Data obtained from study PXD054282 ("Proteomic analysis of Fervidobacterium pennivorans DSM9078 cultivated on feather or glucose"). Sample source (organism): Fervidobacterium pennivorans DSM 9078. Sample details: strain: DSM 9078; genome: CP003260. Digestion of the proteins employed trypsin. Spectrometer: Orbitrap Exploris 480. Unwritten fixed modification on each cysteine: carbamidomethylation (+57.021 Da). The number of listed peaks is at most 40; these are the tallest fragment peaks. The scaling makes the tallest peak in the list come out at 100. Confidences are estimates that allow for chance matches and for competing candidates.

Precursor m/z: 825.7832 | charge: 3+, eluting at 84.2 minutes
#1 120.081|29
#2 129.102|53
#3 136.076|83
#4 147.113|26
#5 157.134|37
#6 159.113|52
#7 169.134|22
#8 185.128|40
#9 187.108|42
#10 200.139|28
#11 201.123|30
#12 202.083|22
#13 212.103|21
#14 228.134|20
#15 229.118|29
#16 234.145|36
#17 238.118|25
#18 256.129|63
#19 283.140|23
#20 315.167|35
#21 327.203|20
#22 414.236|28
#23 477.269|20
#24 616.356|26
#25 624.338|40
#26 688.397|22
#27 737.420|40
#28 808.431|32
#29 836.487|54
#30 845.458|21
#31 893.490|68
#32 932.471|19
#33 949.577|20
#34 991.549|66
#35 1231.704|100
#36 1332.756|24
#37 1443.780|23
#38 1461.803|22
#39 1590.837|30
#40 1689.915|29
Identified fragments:
ion	m/z
y1+ +K	147.11
y2+ +S	234.15
y4+ +KD	477.27
y5+ +F	624.34
y6+ +I	737.42
y7+ +V	836.49
y8+ +I	949.58
y11+ +PNA	1231.70
y11++	616.36
y12+ +T	1332.76
y13+ +E	1461.80
y14+ +E	1590.84
y15+ +V	1689.92
y15++	845.46
b2+ +VS	187.11
y1-H2O+	129.10
y13-H2O+	1443.78
b3-H2O+	256.13
a2+	159.11
int. AI-CO	157.13
int. AI	185.13
int. NL-CO	200.14
int. VE-CO	201.12
int. SN	202.08
int. PN	212.10
int. NL	228.13
int. VE	229.12
int. PNA	283.14
int. SNL	315.17
int. NLV	327.20
int. VSNL	414.24
F immonium	120.08
Call: VSSVSNLVVEETPNAIVIFKDSK 99%
Elemental formula: C110H183N27O37; Calculated monoisotopic mass: 2474.3268 Da; Precursor error: +0.4 ppm; Intensity explained: 76%; Bond coverage: 13 of 22; Protein match: Iron only hydrogenase large subunit (Ferpe_0857, H9UBS8); Protein positions: 422-444; Organism: Fervidobacterium pennivorans